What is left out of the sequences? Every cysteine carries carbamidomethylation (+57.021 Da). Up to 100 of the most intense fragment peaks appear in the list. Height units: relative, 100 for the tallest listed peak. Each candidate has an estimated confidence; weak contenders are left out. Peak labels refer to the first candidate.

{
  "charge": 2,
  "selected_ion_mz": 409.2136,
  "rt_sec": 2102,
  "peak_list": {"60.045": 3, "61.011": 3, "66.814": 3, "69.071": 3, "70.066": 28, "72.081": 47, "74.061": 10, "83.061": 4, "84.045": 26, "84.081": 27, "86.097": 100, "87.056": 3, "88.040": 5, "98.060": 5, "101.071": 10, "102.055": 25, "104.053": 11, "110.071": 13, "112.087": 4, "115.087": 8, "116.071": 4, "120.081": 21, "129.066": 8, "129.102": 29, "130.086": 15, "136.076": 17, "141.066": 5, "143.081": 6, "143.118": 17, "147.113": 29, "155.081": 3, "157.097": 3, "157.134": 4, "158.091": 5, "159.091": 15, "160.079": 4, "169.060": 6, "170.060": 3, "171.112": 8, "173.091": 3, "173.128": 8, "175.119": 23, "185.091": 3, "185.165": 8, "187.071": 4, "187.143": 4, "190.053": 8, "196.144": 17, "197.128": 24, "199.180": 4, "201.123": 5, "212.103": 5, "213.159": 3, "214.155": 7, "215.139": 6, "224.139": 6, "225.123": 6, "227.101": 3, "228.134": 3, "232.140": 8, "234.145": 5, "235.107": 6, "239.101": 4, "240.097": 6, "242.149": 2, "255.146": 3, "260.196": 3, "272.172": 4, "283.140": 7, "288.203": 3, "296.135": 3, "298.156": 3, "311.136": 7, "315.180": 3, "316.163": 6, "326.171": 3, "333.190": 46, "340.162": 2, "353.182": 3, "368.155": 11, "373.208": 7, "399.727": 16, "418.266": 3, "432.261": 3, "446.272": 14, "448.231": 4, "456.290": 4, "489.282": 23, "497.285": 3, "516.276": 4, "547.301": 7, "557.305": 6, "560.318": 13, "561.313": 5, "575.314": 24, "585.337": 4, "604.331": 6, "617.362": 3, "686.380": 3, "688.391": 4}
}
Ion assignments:
imm V: 72.08
y2: 333.19
y1: 147.11
y1-H2O: 129.10
imm K-NH3: 84.08
imm E-H2O: 84.05
a1: 102.06
y4: 489.28
y1-NH3: 130.09
imm W: 159.09
y5: 560.32
b5-H2O: 368.16
b4-H2O: 311.14
b3-H2O: 240.10
b2-H2O: 169.06
y2-NH3: 316.16
b2: 187.07
y3: 432.26
internal AGV: 228.13
y2-H2O: 315.18
First choice: EGAAGVWK
Match confidence: firm
Lower-ranked matches: none close
Modified residues: none
Calculated monoisotopic mass: 816.4130 Da
Precursor error: -0.4 ppm
Intensity explained: 35%
Bond coverage: 6 of 7
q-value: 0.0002
Protein match: Sodium-dependent dopamine transporter (Slc6a3, Q61327)
Residues: 126-133
Neutral mass: 816.413 Da

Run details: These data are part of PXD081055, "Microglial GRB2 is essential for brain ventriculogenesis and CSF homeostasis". The sample was taken from Mus musculus. The study asks how loss of the adaptor protein GRB2 in microglia affects brain development and cerebrospinal fluid homeostasis. Whole brains from control (Grb2 fl/fl) mice and hydrocephalic mice with microglia-specific Grb2 deletion (Cx3cr1-Cre Grb2 fl/fl) were compared by label-free proteomics. Recorded for this sample: material: whole brain; genotype: wild type (Grb2 fl/fl control). Peptides were generated by digestion with trypsin. MS2 spectra: HCD, acquired on Q Exactive Plus.